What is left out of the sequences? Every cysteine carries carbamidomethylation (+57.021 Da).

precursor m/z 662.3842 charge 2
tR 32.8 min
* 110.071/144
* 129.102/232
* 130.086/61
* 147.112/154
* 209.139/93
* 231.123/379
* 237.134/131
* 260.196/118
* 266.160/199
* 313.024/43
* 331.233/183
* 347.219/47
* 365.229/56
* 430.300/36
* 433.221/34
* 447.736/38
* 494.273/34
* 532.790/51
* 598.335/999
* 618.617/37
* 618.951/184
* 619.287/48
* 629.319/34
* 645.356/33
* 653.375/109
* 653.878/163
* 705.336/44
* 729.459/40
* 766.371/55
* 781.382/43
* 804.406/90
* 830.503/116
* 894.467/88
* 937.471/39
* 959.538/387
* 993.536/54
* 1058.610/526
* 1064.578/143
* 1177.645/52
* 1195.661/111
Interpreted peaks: 110.071 is H immonium, 129.102 is y1-H2O, 130.086 is y1-NH3, 147.112 is y1, 209.139 is internal HV-CO, 237.134 is internal HV, 260.196 is y2, 266.160 is b2, 331.233 is y3, 347.219 is b3-H2O, 365.229 is b3, 430.300 is y4, 447.736 is b8^2, 494.273 is b4, 532.790 is b10^2, 598.335 is y11^2, 653.375 is precursor-H2O^2, 653.878 is precursor-NH3^2, 729.459 is y7, 781.382 is b7, 830.503 is y8, 894.467 is b8, 959.538 is y9, 993.536 is b9, 1058.610 is y10, 1064.578 is b10, 1177.645 is b11, 1195.661 is y11
Top candidate: KHVETGEIVALK
Match confidence: almost certain, 99%
Precursor mass error: -1.5 ppm
Protein match: Cyclin-dependent kinase 20 (CDK20, Q8IZL9)
Location: 22-33
Precursor neutral mass: 1322.754 Da
Order not fixed by the main ion series: G6-E7

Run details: The sample is from Homo sapiens. MS/MS fragmentation: HCD.